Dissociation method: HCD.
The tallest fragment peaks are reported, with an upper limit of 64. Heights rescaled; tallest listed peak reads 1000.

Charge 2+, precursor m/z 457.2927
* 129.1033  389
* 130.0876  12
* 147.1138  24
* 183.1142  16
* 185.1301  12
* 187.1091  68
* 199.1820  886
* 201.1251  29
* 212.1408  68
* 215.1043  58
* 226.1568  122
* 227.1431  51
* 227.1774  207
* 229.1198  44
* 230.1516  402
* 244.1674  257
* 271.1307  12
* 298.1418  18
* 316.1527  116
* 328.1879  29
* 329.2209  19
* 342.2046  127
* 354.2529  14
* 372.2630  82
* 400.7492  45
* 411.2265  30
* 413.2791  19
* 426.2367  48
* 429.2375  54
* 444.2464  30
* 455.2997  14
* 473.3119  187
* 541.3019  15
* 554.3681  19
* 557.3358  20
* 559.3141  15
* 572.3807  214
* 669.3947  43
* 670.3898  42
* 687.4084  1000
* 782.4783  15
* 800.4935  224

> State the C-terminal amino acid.
Lysine (K)

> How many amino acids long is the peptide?
Number of residues: 8.

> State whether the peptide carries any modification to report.
No.

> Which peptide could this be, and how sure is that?
ILDVTKPK - secure, 99%

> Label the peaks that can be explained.
129.1033,y1-H2O+
130.0876,y1-NH3+
147.1138,y1+
183.1142,internal VT-H2O
187.1091,internal DV-CO
199.1820,a2+
201.1251,internal VT
212.1408,internal TK-H2O
215.1043,internal DV
226.1568,y2-H2O+
227.1431,y2-NH3+
227.1774,b2+
229.1198,internal LD
230.1516,internal TK
244.1674,y2+
298.1418,internal DVT-H2O
316.1527,internal DVT
328.1879,internal LDV
329.2209,internal VTK
342.2046,b3+
354.2529,y3-H2O+
372.2630,y3+
400.7492,y7++
429.2375,internal LDVT
444.2464,internal DVTK
455.2997,y4-H2O+
473.3119,y4+
554.3681,y5-H2O+
572.3807,y5+
669.3947,y6-H2O+
687.4084,y6+
782.4783,y7-H2O+
800.4935,y7+

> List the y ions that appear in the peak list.
y1, y2, y3, y4, y5, y6 and y7.

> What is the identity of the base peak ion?
The peak at m/z 687.4084 is assigned to y6+, which represents the last 6 residues (DVTKPK), charge 1+.

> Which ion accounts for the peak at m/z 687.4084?
The identity of the m/z 687.4084 peak is y6+: the last 6 residues (DVTKPK), charge 1+.

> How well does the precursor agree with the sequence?
Using the theoretical m/z of 457.2895, one obtains an error of +7.0 ppm.